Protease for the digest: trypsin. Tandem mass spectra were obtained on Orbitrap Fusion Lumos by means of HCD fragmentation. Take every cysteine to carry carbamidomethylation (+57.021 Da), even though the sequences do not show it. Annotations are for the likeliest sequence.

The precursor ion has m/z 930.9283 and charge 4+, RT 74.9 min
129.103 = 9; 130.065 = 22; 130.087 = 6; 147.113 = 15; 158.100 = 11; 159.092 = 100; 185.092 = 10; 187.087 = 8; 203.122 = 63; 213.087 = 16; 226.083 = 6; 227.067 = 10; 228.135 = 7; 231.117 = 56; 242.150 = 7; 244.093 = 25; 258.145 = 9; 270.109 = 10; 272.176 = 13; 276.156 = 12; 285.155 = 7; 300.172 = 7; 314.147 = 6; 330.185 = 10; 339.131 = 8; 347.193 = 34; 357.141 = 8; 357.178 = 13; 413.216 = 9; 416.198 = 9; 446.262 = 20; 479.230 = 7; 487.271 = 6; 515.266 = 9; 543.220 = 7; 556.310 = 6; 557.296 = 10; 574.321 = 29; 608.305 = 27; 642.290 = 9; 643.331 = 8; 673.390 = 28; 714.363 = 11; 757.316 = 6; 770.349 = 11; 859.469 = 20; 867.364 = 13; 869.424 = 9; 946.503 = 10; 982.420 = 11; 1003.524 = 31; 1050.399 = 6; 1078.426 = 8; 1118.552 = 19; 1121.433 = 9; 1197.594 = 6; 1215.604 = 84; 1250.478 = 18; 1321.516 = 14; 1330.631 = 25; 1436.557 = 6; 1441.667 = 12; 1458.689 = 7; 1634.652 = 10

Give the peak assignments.
159.092 -> Imm-W, 1215.604 -> y11+, 203.122 -> a2+, 231.117 -> b2+, 347.193 -> y3+, 1003.524 -> y9+, 574.321 -> y5+, 673.390 -> y6+, 608.305 -> y11++, 244.093 -> internal QD, 1330.631 -> y12+, 446.262 -> y4+, 859.469 -> y7+, 1118.552 -> y10+, 213.087 -> internal DP, 147.113 -> y1+, 357.178 -> internal IQD, 272.176 -> internal WI-CO, 276.156 -> y2+, 1441.667 -> y13-NH3+, 982.420 -> b20++, 714.363 -> b8+, 557.296 -> y5-NH3+, 330.185 -> b3+, 270.109 -> internal PDG, 185.092 -> internal DP-CO, 946.503 -> y8+, 515.266 -> b6+, 258.145 -> y2-H2O+, 642.290 -> internal PDGSWV, 129.103 -> y1-H2O+, 357.141 -> internal PDGS, 643.331 -> b7+, 228.135 -> internal VQ, 242.150 -> internal IQ, 285.155 -> internal VGGA, 1458.689 -> y13+, 543.220 -> internal PDGSW, 300.172 -> internal WI, 314.147 -> internal GGAQ, 556.310 -> y5-H2O+, 130.087 -> y1-NH3+, 487.271 -> a6+, 1197.594 -> y11-H2O+

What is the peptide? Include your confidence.
MVVGGAQAGDSGTYHCTAAEWIQDPDGSWVQVAEK (prob. 99%)

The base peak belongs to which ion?
The peak at m/z 159.092 belongs to Imm-W, i.e. the immonium ion of tryptophan.

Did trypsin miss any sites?
None were missed.